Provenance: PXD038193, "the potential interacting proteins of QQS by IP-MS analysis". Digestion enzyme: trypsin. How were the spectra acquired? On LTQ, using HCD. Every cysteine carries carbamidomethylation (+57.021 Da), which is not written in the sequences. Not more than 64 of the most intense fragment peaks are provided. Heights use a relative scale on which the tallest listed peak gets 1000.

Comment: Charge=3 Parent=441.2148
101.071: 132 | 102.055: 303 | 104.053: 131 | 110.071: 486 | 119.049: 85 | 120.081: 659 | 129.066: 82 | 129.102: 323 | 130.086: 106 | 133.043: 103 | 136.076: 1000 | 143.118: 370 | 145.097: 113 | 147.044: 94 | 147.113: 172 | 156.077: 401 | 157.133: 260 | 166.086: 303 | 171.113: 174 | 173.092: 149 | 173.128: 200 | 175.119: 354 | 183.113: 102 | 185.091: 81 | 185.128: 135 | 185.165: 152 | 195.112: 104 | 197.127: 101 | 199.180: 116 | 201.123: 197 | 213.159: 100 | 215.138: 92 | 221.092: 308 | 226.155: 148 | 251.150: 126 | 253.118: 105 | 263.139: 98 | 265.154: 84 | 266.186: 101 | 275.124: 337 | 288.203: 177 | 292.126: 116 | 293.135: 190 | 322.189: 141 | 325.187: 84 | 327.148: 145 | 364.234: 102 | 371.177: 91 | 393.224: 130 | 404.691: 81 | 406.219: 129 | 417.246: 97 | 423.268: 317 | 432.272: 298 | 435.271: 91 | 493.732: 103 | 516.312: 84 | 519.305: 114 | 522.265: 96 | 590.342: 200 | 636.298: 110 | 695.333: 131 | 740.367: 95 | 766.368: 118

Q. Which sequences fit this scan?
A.
1. GLTAEDVNEAFR, 0.90

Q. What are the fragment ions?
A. 120.081 F immonium | 143.118 a2 | 175.119 y1 | 102.055 E immonium | 171.113 b2 | 322.189 y2 | 393.224 y3 | 522.265 y4 | 325.187 b4-H2O

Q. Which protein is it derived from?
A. Glyceraldehyde-3-phosphate dehydrogenase GAPB, chloroplastic (GAPB, P25857), residues 335 to 346 (not unique: other genes encoding it, 2).